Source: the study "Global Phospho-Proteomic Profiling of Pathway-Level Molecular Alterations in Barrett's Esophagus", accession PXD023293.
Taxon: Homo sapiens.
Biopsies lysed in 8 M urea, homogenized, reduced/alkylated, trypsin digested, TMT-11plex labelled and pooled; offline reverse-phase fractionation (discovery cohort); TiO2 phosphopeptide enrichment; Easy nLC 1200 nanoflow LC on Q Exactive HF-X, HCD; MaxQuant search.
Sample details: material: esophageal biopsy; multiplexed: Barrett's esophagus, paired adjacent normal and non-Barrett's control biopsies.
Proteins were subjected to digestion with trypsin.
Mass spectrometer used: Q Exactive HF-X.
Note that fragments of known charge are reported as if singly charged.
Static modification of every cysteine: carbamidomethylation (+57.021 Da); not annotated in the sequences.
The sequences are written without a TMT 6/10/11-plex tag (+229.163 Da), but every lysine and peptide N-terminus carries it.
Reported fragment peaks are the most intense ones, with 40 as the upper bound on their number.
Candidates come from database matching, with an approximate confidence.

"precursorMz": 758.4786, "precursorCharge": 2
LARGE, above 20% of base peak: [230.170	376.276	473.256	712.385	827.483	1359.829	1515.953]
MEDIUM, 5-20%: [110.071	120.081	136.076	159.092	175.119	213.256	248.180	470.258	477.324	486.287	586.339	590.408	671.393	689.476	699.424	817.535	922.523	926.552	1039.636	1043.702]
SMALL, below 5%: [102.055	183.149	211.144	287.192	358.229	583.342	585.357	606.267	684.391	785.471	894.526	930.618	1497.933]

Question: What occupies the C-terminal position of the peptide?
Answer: Lysine (K).

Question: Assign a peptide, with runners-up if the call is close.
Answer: DQLLVTIQK
Estimated confidence: probable

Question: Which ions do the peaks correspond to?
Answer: 376.276 = y1 | 817.535 = y5 | 930.618 = y6 | 1043.702 = y7 | 473.256 = b2 | 586.339 = b3 | 699.424 = b4 | 1515.953 = precursor | 230.170 = tag ion